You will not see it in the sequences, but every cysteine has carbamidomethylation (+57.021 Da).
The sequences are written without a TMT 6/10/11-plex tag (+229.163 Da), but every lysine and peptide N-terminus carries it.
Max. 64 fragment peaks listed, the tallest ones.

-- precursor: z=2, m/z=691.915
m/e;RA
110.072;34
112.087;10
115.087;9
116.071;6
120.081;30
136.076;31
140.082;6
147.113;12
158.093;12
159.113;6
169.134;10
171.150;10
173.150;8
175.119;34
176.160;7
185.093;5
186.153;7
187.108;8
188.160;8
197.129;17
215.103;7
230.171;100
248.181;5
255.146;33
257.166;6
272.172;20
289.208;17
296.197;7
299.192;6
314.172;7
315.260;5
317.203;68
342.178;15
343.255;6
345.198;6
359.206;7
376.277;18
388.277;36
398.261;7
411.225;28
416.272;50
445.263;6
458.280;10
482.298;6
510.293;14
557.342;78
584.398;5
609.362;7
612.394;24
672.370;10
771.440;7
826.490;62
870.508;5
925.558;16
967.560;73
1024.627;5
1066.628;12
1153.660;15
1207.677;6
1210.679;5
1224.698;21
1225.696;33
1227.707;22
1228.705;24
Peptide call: SVPVVDVVSPR
P(correct): 99%
Runners-up: nothing close
PTMs: only the fixed ones; Elemental formula: C59[13C]4H108N15[15N]O18; Calculated monoisotopic mass: 1381.8132 Da; Share of listed intensity explained: 69%; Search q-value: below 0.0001
Peak annotations: {"112.087": "R-NH3 immonium", "158.093": "y1-NH3+", "159.113": "internal-VS-CO", "169.134": "internal-VP-CO", "175.119": "y1+", "185.093": "internal-SP", "187.108": "internal-VS", "197.129": "internal-VP", "215.103": "internal-VD", "230.171": "cleaved tag", "255.146": "y2-NH3+", "272.172": "y2+", "289.208": "a1+", "296.197": "internal-VPV", "314.172": "internal-VVD", "317.203": "b1+", "342.178": "y3-NH3+", "359.206": "y3+", "388.277": "a2+", "398.261": "b2-H2O+", "411.225": "internal-PVVD", "416.272": "b2+", "510.293": "internal-PVVDV", "557.342": "y5+", "584.398": "a4+", "609.362": "internal-PVVDVV", "612.394": "b4+", "672.370": "y6+", "771.440": "y7+", "826.490": "b6+", "870.508": "y8+", "925.558": "b7+", "967.560": "y9+", "1024.627": "b8+", "1066.628": "y10+"}

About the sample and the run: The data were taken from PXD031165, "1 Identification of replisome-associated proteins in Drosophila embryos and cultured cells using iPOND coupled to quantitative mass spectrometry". Sampled organism(s): Drosophila melanogaster. Sample details: extract: iPOND streptavidin pull-down of EdU-labelled nascent chromatin; multiplexed conditions: EdU pulse and thymidine chase replicates. Peptides were produced with trypsin as the protease. Fragmentation was done with HCD.